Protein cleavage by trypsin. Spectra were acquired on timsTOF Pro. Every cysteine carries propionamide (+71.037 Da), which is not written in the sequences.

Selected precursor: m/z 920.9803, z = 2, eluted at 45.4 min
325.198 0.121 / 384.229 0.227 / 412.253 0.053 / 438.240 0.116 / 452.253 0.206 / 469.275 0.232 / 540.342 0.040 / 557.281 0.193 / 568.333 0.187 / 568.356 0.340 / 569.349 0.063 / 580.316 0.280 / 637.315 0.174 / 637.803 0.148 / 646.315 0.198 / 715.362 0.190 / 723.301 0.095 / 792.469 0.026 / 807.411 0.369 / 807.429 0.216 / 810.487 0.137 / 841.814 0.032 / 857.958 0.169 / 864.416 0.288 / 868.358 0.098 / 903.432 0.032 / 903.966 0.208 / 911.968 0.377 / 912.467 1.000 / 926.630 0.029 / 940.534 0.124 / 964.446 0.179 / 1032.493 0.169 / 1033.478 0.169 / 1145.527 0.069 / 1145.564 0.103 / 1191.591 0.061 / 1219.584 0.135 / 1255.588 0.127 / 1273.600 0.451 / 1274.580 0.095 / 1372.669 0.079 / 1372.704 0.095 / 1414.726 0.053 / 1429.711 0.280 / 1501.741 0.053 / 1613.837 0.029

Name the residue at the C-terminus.
Lysine (K).

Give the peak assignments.
912.467 p-NH3²⁺, 1273.600 y11, 911.968 p-H2O²⁺, 807.411 y15²⁺, 568.356 b6, 1429.711 y13, 469.275 b5, 452.253 b5-NH3, 715.362 y13²⁺, 637.315 y11²⁺, 1032.493 y8, 1255.588 y11-H2O, 438.240 y3, 1145.564 y9, 1372.669 y12, 412.253 b4, 903.432 y7, 1613.837 y15, 792.469 b9-NH3

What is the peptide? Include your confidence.
#1 QVIAGVGALEQEHAQYK: 99%